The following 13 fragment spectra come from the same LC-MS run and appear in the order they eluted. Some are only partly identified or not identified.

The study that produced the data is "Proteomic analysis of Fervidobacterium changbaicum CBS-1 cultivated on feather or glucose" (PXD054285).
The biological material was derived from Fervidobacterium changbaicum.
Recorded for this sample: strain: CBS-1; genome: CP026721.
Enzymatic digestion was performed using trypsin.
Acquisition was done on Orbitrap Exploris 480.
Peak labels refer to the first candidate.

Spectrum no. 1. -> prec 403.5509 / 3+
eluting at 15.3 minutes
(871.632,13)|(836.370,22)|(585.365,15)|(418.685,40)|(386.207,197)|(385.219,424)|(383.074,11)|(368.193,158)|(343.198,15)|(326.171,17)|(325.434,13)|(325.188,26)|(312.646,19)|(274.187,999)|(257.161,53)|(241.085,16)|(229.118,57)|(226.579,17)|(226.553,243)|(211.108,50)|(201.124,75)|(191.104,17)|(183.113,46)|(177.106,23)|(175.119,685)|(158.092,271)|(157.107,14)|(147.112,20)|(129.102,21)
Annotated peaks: none
Sequence: not identified

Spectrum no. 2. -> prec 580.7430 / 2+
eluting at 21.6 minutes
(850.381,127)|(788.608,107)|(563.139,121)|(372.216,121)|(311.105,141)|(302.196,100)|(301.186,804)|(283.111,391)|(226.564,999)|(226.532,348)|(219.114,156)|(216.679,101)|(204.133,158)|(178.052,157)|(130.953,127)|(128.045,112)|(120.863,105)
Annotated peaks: [(204.133, "y2"), (301.186, "y3"), (850.381, "y8"), (311.105, "b2"), (283.111, "a2")]
Sequence: M[+15.9949]YMEM[+15.9949]AAPGK, probability 50% / M[+15.9949]YM[+15.9949]EMAAPGK, probability 35%

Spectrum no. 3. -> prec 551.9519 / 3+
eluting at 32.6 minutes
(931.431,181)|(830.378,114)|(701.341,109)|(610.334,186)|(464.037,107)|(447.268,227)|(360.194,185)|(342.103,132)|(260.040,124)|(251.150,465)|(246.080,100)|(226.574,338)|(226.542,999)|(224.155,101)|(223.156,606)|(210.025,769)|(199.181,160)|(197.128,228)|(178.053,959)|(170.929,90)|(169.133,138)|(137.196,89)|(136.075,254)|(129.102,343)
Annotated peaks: [(701.341, "y6"), (830.378, "y7"), (931.431, "y8"), (251.150, "b2"), (447.268, "b4"), (610.334, "b5"), (129.102, "y1-H2O"), (223.156, "a2"), (360.194, "PVY internal"), (136.075, "Imm-Y")]
Sequence: HIPVYITENM[+15.9949]VGHK, probability 90%

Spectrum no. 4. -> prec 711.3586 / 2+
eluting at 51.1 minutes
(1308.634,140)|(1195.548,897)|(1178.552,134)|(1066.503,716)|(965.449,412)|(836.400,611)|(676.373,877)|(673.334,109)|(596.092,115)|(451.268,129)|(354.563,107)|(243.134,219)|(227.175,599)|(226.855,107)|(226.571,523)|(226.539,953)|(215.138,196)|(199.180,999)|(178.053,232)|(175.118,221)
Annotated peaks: [(175.118, "y1"), (1195.548, "y10"), (1308.634, "y11"), (227.175, "b2"), (199.180, "a2")]
Sequence: IINEYTMEPGVR, probability 90%

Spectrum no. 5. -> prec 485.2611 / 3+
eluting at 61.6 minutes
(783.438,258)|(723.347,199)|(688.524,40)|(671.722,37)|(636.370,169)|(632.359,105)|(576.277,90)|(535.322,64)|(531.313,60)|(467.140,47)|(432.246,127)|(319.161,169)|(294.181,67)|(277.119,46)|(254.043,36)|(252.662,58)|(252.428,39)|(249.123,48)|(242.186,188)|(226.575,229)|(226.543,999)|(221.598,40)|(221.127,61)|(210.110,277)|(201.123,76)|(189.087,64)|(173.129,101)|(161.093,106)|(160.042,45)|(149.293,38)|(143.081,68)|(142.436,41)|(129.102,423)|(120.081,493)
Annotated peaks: [(319.161, "y3"), (432.246, "y4"), (531.313, "y5"), (632.359, "y6"), (576.277, "b5"), (723.347, "b6"), (120.081, "Imm-F")]
Sequence: NGKFEFVTVIKGD, probability 99%

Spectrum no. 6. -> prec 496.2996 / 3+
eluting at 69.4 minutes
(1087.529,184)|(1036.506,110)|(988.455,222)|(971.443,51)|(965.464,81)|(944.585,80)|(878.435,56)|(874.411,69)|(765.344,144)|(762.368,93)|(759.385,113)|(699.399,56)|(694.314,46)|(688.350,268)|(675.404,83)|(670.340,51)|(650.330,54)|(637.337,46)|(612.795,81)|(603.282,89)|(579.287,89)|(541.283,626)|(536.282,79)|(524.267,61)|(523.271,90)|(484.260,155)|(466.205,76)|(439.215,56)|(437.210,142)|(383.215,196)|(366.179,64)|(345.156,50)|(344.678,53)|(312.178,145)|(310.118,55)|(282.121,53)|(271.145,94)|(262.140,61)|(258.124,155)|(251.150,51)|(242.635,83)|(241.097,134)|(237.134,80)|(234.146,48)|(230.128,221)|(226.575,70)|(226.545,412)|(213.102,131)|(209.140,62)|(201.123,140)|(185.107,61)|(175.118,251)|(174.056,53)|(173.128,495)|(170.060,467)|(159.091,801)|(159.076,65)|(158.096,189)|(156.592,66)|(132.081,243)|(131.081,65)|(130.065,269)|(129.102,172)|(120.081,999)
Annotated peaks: [(234.146, "y2"), (675.404, "y6"), (944.585, "y9"), (699.399, "b7"), (129.102, "y1-H2O")]
Sequence: VSDKIGVITNLLSK, probability 90%

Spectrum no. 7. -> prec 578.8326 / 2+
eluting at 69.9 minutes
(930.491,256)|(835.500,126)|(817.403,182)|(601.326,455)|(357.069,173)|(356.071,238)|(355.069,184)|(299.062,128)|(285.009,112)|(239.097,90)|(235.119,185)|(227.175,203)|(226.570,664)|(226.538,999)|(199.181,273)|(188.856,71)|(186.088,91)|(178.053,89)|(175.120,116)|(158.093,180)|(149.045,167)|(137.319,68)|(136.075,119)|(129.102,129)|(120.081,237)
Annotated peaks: [(175.120, "y1"), (601.326, "y5"), (817.403, "y7"), (930.491, "y8"), (227.175, "b2"), (158.093, "y1-NH3"), (199.181, "a2")]
Sequence: LLLTDPITDR, probability 90%

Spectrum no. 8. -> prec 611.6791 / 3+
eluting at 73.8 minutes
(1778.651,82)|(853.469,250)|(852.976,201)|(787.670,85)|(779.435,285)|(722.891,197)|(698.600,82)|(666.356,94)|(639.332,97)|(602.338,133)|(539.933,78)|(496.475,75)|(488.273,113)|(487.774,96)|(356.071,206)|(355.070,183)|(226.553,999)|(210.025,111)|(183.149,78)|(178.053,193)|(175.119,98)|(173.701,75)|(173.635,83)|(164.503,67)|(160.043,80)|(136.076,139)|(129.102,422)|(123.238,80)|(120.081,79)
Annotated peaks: [(175.119, "y1"), (487.774, "y8²⁺"), (666.356, "y11²⁺"), (722.891, "y12²⁺"), (779.435, "y13²⁺"), (852.976, "y14²⁺"), (120.081, "Imm-F"), (488.273, "y8²⁺ 13C")]
Sequence: KFLLELDSVLDTQRR, probability 90%

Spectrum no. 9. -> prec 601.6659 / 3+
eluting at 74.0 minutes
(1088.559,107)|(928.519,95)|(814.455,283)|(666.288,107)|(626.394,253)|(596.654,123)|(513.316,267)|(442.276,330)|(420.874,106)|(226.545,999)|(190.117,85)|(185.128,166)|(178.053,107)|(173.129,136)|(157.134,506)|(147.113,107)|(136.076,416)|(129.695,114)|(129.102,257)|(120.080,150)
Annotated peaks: [(442.276, "y4"), (513.316, "y5"), (626.394, "y6"), (814.455, "y8"), (185.128, "b2"), (157.134, "a2"), (136.076, "Imm-Y")]
Sequence: AIEDGKYVIGMIAPAVR, probability 90%

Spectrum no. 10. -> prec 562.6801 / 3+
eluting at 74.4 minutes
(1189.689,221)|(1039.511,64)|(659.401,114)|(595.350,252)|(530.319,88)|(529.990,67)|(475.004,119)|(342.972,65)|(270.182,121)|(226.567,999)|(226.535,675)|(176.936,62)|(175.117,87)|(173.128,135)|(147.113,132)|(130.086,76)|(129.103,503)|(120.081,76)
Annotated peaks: [(147.113, "y1"), (1189.689, "y9"), (595.350, "y9²⁺"), (659.401, "y10²⁺"), (270.182, "b3"), (130.086, "y1-NH3"), (129.103, "a2"), (120.081, "Imm-F")]
Sequence: VGLVKPWVFRPFIK, probability 90%

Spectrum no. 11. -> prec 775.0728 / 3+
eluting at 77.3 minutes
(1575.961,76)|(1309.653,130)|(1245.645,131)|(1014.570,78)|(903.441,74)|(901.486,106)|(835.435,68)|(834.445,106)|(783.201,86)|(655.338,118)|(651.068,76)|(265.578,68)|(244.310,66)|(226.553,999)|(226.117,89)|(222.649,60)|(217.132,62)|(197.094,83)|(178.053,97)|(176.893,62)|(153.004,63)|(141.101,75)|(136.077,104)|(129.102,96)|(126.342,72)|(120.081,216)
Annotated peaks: [(834.445, "y8"), (1309.653, "y13"), (655.338, "y13²⁺"), (901.486, "b8"), (1014.570, "b9"), (129.102, "y1-H2O"), (120.081, "Imm-F"), (136.077, "Imm-Y")]
Sequence: SKNPDVLFIPAGSYGDAALIM[+15.9949]K, probability 60%

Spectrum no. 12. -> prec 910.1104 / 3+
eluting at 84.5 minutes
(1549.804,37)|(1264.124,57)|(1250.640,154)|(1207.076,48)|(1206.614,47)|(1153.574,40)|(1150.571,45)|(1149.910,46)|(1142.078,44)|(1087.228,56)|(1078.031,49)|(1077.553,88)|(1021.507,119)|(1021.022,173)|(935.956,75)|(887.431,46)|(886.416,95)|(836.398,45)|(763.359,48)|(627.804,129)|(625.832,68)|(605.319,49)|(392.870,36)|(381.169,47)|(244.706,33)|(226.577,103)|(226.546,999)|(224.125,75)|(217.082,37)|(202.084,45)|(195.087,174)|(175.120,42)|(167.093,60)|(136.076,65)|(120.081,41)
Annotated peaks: [(175.120, "y1"), (1153.574, "y10"), (1250.640, "y11"), (625.832, "y11²⁺"), (1264.124, "y23²⁺"), (202.084, "b2"), (120.081, "Imm-F"), (136.076, "Imm-Y")]
Sequence: NSTSLTFSSGVSFYPSEGDIQHVLR, probability 60%

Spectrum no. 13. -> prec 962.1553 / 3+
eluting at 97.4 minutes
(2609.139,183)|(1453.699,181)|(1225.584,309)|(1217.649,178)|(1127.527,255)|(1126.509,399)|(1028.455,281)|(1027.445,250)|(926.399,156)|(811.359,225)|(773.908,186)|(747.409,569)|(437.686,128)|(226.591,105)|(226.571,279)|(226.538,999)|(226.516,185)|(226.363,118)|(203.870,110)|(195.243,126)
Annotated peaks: [(811.359, "y6"), (926.399, "y7"), (1027.445, "y8"), (1126.509, "y9"), (1225.584, "y10"), (1453.699, "y12"), (747.409, "b7"), (1217.649, "b13"), (773.908, "b16²⁺"), (1028.455, "y8 13C")]
Sequence: RAFASTLPTSGGATLDIVVTDAYESWR, probability 90%